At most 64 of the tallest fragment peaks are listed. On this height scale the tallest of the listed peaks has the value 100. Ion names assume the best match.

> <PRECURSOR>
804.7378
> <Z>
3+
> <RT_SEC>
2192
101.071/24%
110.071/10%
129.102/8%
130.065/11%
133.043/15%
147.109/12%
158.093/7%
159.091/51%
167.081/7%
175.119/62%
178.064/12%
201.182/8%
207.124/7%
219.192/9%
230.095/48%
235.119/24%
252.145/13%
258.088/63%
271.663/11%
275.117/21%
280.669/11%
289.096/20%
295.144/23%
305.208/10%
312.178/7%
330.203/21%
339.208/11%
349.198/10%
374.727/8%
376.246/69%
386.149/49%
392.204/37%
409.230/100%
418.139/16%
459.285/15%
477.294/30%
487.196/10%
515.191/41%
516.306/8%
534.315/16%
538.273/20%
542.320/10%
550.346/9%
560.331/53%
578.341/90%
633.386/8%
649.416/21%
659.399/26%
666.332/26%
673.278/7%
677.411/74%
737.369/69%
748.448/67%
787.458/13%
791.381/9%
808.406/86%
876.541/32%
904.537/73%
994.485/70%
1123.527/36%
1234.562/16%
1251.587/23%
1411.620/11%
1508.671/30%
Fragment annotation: 101.07 immonium Q | 110.07 immonium H | 133.04 immonium C(cam) | 158.09 y1-NH3 | 159.09 immonium W | 175.12 y1 | 207.12 internal-PH-CO | 230.10 internal-PC(cam)-CO | 235.12 internal-PH | 258.09 internal-PC(cam) | 289.10 internal-C(cam)Q | 312.18 y2 | 376.25 b1 | 386.15 internal-PC(cam)Q | 392.20 y3-NH3 | 409.23 y3 | 418.14 internal-C(cam)QE | 459.29 b2-H2O | 477.29 b2 | 515.19 internal-PC(cam)QE | 538.27 y4 | 550.35 a3 | 560.33 b3-H2O | 578.34 b3 | 649.42 a4 | 659.40 b4-H2O | 666.33 y5 | 677.41 b4 | 737.37 y6 | 748.45 b5 | 787.46 b6-H2O | 791.38 y7-NH3 | 808.41 y7 | 876.54 a7 | 904.54 b7 | 994.49 y8 | 1123.53 y9 | 1234.56 y10-NH3 | 1251.59 y10 | 1411.62 y11 | 1508.67 y12
Proposed peptide: (itraq8)-ATTVAGVPC(cam)QEWAAQEPHR, probability 99%
Modified residues: an iTRAQ 8-plex tag on the N-terminus and carbamidomethylation on C9
Theoretical neutral mass: 2411.1959 Da
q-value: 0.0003
From protein: Plasminogen (PLG, A0A452E7A0)
Species: Capra hircus
Neutral mass: 2411.192 Da
Order taken from the database: G6-V7

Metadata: Sample source (organism): Capra hircus. Digestion protease: trypsin. Acquisition instrument: Q Exactive HF.